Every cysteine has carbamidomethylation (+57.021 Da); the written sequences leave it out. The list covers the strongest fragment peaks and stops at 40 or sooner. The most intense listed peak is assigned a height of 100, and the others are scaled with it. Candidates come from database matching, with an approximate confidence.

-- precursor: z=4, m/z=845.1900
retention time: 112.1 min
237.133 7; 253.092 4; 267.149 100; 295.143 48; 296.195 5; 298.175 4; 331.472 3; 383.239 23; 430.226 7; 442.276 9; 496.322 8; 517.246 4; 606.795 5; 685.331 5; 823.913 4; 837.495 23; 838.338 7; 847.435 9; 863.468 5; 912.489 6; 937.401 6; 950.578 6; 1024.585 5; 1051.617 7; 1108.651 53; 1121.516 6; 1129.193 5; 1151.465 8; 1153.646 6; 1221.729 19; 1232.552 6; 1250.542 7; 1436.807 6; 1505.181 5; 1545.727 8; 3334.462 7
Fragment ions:
* 383.239 = y3 +HVK
* 496.322 = y4 +I
* 837.495 = y7 +NNL
* 950.578 = y8 +I
* 1051.617 = y9 +T
* 1108.651 = y10 +G
* 1221.729 = y11 +L
* 1436.807 = y13 +SQ
* 295.143 = b2 +FF
* 267.149 = a2
* 237.133 = internal-VH
* 253.092 = internal-HD
* 296.195 = internal-PVV
* 430.226 = internal-TSQL
Proposed peptide: FFVDGQWVHDPSEPVVTSQLGTINNLIHVK selected as M+1
Posterior probability: 90%
Chemical formula: C155H234N40O45
Theoretical neutral mass: 3375.7252 Da
Backbone bonds with an ion: 9 of 29
Precursor neutral mass: 3376.731 Da (M+1 peak)
Residues the ladder does not order: V3-T17, S18-Q19, N24-L26, H28-K30

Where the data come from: Material from Homo sapiens was analysed. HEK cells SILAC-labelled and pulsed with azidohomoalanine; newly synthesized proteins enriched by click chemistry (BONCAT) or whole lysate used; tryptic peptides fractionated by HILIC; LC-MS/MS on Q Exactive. Proteolysis was carried out with trypsin. Fragmentation by HCD.